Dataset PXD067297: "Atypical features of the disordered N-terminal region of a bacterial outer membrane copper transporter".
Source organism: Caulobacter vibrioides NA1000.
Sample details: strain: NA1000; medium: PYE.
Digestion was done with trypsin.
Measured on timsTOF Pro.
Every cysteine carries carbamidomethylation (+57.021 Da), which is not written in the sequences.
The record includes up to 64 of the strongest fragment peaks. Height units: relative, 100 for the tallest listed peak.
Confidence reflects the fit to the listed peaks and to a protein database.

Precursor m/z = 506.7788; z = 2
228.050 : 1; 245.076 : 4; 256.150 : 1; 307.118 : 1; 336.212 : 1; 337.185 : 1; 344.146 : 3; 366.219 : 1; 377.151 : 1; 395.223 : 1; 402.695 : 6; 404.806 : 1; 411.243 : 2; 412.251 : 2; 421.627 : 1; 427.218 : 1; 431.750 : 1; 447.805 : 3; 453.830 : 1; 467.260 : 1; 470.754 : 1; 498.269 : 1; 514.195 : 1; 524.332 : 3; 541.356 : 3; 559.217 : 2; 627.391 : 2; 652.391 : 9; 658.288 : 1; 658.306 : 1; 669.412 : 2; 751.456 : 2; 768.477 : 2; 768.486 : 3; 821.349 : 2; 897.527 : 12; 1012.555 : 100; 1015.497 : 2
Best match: DEVQIRPR (near certain)
Modified residues: none
Chemical formula: C42H73N15O14
Precursor mass error: -3.1 ppm
Bonds covered: 4 of 7
Protein's organism: Caulobacter vibrioides
Neutral mass: 1011.543 Da
Fragment matches:
228.050 : 1 [none]; 245.076 : 4 [b_2]; 256.150 : 1 [none]; 307.118 : 1 [none]; 336.212 : 1 [none]; 337.185 : 1 [none]; 344.146 : 3 [b_3]; 366.219 : 1 [none]; 377.151 : 1 [none]; 395.223 : 1 [none]; 402.695 : 6 [none]; 404.806 : 1 [none]; 411.243 : 2 [y_3-NH3]; 412.251 : 2 [none]; 421.627 : 1 [none]; 427.218 : 1 [none]; 431.750 : 1 [none]; 447.805 : 3 [none]; 453.830 : 1 [none]; 467.260 : 1 [none]; 470.754 : 1 [none]; 498.269 : 1 [prec-NH3++]; 514.195 : 1 [none]; 524.332 : 3 [y_4-NH3]; 541.356 : 3 [y_4]; 559.217 : 2 [none]; 627.391 : 2 [none]; 652.391 : 9 [y_5-NH3]; 658.288 : 1 [none]; 658.306 : 1 [none]; 669.412 : 2 [y_5]; 751.456 : 2 [y_6-NH3]; 768.477 : 2 [none]; 768.486 : 3 [y_6]; 821.349 : 2 [none]; 897.527 : 12 [y_7]; 1012.555 : 100 [prec]; 1015.497 : 2 [none]